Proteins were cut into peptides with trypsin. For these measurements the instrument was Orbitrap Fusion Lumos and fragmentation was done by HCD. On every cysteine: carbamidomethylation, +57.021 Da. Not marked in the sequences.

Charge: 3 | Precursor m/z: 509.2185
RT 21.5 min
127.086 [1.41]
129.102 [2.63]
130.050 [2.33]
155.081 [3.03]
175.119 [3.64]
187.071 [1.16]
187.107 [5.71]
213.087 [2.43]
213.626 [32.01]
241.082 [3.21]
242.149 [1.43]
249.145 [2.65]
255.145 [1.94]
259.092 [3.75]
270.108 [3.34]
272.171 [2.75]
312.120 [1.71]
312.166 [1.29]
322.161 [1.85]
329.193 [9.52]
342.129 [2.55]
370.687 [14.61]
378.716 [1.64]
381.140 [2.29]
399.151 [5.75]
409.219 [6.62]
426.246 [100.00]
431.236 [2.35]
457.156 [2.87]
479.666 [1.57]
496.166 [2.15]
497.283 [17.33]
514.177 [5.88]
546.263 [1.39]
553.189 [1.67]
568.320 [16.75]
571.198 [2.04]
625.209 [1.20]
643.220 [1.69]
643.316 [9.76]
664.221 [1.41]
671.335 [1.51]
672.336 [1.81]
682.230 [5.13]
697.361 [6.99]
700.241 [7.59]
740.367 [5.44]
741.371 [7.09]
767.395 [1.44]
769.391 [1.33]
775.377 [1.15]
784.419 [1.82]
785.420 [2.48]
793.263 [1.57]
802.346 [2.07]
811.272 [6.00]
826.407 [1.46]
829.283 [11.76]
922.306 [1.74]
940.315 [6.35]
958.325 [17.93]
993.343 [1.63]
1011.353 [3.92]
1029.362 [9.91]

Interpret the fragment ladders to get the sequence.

The precursor appears at m/z 509.2185 with charge 3+; its neutral mass is 1524.634 Da.

The y series is read from the C-terminus and starts from water plus a proton (19.018):
y1 175.119: +156.101 = R
y2 272.171: +97.052 = P
y3 329.193: +57.022 = G
y4 426.246: +97.053 = P
y5 497.283: +71.037 = A
y6 568.320: +71.037 = A
y7 697.361: +129.041 = E
y8 826.407: +129.046 = E
From the final y ion to the full peptide (MH+): 699.23 = residues not identified by this step

Start at 1.007 (a proton) and follow the b series from the N-terminus:
b2 155.081: +154.074 = a gap that may be G + P (this step gives no order)
b3 270.108: +115.027 = D
b4 399.151: +129.043 = E
b5 514.177: +115.026 = D
b6 571.198: +57.021 = G
b7 700.241: +129.043 = E
b8 829.283: +129.042 = E
b9 958.325: +129.042 = E
b10 1029.362: +71.037 = A

Sequence with mass gaps: <gap 154.074>DEDGEEEAAPGPR.

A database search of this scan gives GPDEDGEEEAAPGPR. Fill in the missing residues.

The gap of 154.074 is GP, calculated 154.074.
The whole peptide comes to 1524.633 Da, against 1524.634 measured.

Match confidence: high, 99%
Identified fragments:
mz,ion
127.086,a2+
155.081,b2+
175.119,y1+
187.071,internal GE
213.087,internal PD
213.626,y4++
241.082,internal EE-H2O
249.145,y5++
255.145,y2-NH3+
259.092,internal EE
270.108,b3+
272.171,y2+
312.166,y3-NH3+
329.193,y3+
342.129,internal PDE
381.140,b4-H2O+
399.151,b4+
409.219,y4-NH3+
426.246,y4+
457.156,internal PDED
496.166,b5-H2O+
497.283,y5+
514.177,b5+
553.189,b6-H2O+
568.320,y6+
571.198,b6+
643.220,internal PDEDGE
682.230,b7-H2O+
697.361,y7+
700.241,b7+
811.272,b8-H2O+
826.407,y8+
829.283,b8+
940.315,b9-H2O+
958.325,b9+
1011.353,b10-H2O+
1029.362,b10+